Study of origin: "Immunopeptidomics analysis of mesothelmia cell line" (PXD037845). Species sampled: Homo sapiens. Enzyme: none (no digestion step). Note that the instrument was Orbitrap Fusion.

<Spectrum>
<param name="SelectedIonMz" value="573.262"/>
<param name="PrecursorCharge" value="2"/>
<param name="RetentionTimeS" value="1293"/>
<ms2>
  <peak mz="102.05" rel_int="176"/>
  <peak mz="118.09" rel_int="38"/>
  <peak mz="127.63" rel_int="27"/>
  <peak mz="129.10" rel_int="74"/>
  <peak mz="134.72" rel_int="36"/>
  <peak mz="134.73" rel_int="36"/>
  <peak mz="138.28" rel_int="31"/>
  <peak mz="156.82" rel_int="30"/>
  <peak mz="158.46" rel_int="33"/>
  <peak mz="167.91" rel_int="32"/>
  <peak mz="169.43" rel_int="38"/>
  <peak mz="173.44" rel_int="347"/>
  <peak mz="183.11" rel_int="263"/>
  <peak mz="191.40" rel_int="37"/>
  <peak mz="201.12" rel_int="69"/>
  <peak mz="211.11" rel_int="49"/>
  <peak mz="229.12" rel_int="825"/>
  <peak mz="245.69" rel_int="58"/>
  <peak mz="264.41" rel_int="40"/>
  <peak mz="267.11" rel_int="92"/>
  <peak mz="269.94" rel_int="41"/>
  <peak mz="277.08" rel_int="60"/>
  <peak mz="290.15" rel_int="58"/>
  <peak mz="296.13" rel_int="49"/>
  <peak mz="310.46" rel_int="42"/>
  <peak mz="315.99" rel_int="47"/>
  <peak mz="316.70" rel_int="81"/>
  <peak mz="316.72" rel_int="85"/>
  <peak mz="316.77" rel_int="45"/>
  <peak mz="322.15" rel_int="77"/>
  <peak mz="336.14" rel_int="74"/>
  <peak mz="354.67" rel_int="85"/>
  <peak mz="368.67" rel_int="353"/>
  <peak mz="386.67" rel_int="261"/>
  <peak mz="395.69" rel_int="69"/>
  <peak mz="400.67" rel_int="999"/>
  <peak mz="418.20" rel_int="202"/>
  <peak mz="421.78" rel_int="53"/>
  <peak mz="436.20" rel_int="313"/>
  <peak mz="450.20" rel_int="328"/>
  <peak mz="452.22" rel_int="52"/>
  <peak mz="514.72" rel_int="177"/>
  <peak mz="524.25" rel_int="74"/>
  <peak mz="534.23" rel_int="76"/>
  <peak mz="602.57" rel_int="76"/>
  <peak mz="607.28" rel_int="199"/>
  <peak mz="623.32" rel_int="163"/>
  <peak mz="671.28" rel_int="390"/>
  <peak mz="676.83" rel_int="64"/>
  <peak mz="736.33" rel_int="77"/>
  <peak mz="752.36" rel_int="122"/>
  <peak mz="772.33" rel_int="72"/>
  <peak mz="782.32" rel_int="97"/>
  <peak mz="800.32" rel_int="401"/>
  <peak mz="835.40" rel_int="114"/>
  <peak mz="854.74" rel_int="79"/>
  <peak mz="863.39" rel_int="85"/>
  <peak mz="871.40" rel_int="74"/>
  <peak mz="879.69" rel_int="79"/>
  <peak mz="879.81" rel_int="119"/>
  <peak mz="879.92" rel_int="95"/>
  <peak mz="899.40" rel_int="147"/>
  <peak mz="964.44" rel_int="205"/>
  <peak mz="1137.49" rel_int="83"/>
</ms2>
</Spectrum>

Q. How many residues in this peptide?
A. Peptide length = 9 residues.

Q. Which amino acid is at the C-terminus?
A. Valine, written V.

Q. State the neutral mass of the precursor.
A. The calculation (m/z − 1.00728) × 2 returns 1144.509 Da.

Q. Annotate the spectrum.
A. 118.09 y(1) +V, 277.08 b(2) +M(ox)E, 534.23 b(4) +KE, 671.28 b(5) +H, 336.14 b(5)++, 800.32 b(6) +E, 400.67 b(6)++, 899.40 b(7) +V, 450.20 b(7)++, 514.72 b(8)++ +E, 229.12 y(2)-H2O, 607.28 b(5)-CH4SO, 736.33 b(6)-CH4SO, 782.32 b(6)-H2O, 835.40 b(7)-CH4SO, 964.44 b(8)-CH4SO, 772.33 a(6), 871.40 a(7), 267.11 internal-EH, 524.25 internal-EKEH, 102.05 E immonium

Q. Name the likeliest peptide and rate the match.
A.
#1 M(ox)EKEHEVEV: very strong

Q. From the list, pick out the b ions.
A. b2, b4, b5, b6, b7 and b8.

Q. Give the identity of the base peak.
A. The peak at m/z 400.67 is b(6)++: the first 6 residues (MEKEHE), charge 2+.

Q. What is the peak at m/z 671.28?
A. The peak at m/z 671.28 belongs to b(5), i.e. the first 5 residues (MEKEH), charge 1+.

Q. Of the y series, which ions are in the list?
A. y1.